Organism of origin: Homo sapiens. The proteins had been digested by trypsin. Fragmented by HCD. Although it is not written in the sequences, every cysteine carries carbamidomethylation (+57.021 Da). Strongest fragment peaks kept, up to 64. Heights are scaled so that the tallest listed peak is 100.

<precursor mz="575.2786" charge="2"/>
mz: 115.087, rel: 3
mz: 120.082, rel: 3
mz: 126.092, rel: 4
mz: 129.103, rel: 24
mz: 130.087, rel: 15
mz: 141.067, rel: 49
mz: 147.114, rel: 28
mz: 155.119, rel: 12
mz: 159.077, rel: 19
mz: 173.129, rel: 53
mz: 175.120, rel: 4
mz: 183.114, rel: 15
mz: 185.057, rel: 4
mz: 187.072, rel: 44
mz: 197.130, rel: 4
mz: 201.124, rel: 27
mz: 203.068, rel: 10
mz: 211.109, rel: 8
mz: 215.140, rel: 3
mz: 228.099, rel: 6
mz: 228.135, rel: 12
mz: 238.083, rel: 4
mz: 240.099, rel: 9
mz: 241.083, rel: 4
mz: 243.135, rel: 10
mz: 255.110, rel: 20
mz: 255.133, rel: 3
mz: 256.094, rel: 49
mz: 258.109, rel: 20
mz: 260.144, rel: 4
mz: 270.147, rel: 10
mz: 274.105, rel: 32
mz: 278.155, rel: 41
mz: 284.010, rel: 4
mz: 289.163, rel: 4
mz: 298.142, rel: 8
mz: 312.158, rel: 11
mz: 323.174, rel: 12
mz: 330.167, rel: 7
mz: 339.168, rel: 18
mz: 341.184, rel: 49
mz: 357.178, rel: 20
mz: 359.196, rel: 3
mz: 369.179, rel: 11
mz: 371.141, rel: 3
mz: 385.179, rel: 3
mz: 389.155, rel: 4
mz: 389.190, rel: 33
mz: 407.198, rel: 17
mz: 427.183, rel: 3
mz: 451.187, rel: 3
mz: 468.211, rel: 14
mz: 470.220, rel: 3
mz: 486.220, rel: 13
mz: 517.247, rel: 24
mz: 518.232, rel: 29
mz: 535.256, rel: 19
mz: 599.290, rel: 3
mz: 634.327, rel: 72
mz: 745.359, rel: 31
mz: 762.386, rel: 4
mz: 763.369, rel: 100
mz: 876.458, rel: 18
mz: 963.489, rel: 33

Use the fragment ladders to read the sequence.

Precursor m/z 575.2786 at 2+ works out to 1148.543 Da neutral mass.

y ions read from the C-terminal end; the starting point is water plus a proton (19.018):
y1 147.114: +128.096 = K
y2 278.155: +131.041 = M
y3 407.198: +129.043 = a mass that would fit E
y4 535.256: +128.058 = Q
y5 634.327: +99.071 = V
y6 763.369: +129.042 = E
y7 876.458: +113.089 = L/I
y8 963.489: +87.031 = S
The last y ion falls 186.06 short of MH+, which corresponds to a gap (could be W, or A + D, or E + G, in either order)

Take a proton (1.007) as the start and read the b series from the N-terminus:
b(n) 187.072: +186.065 = a gap (could be W, or A + D, or E + G, in either order)
b(n) 274.105: +87.033 = S

The steps fix [186.065]SLEVQ[129.043]MK, where a mass stands for residues that they leave open. Leu and Ile weigh the same, so both are written L.

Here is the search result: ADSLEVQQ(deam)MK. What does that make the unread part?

186.065: AD, 186.064 by calculation
129.043: Q(deam), 129.043 by calculation
Its calculated mass is 1148.538 Da, and the precursor gives 1148.543.

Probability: 0.98
Annotated peaks: 763.369 y6, 634.327 y5, 173.129 int(SL-CO), 256.094 b3-H2O, 187.072 b2, 278.155 y2, 963.489 y8, 389.190 y3-H2O, 274.105 b3, 745.359 y6-H2O, 518.232 y4-NH3, 147.114 y1, 201.124 int(SL), 129.103 y1-H2O, 517.247 y4-H2O, 258.109 int(QQ(deam)), 357.178 int(EVQ), 535.256 y4, 159.077 a2, 339.168 int(EVQ-H2O), 876.458 y7, 407.198 y3, 130.087 y1-NH3, 183.114 int(SL-H2O), 486.220 int(EVQQ(deam)), 228.135 int(VQ), 312.158 int(SLE-H2O), 369.179 b4-H2O, 203.068 int(DS), 243.135 int(LE), 330.167 int(SLE), 260.144 y2-H2O, 185.057 int(DS-H2O), 215.140 int(LE-CO)